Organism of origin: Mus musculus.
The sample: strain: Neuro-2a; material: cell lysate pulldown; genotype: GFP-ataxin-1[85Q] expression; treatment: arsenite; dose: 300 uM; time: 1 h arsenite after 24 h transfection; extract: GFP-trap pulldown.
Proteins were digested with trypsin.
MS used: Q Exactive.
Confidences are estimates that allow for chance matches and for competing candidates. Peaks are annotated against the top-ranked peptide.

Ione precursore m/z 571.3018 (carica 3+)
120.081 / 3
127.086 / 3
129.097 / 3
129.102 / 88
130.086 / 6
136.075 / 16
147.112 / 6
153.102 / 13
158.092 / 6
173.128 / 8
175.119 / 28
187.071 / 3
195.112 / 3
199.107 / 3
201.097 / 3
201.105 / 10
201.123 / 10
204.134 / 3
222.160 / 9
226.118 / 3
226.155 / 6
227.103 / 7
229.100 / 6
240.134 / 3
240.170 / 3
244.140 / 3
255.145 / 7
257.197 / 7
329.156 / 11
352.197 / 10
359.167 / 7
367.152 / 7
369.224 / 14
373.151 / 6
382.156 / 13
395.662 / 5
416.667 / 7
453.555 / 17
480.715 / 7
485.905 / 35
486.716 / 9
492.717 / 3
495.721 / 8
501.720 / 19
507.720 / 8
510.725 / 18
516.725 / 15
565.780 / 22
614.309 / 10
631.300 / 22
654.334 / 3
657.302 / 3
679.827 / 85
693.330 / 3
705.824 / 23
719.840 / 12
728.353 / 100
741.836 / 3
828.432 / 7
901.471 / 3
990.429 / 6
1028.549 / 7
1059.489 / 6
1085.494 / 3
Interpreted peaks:
- 175.119: y1 +R
- 369.224: y3 +PP
- 614.309: y6 +GGM
- 565.780: y10^2
- 631.300: y11^2 +M
- 679.827: y12^2 +P
- 453.555: y12^3
- 728.353: y13^2 +P
- 485.905: y13^3
- 257.197: b2 +KK
- 129.102: b2^2
- 226.155: b4^2 +PP
- 158.092: y1-NH3
- 255.145: y2-NH3
- 352.197: y3-NH3
- 719.840: y13-NH3^2
- 240.170: b2-NH3
- 195.112: internal PP
- 201.105: internal PM-CO
- 229.100: internal PM
Putative peptide: KKPPMNSMR(me2)GGMPPR
ID confidence: very likely, 85%
Formula: C72H126N24O18S3; Theoretical neutral mass: 1710.8844 Da; Error: -0.5 ppm; Protein match: RNA-binding protein EWS (Ewsr1, Q61545); Position in protein: 446-460; Neutral mass: 1710.884 Da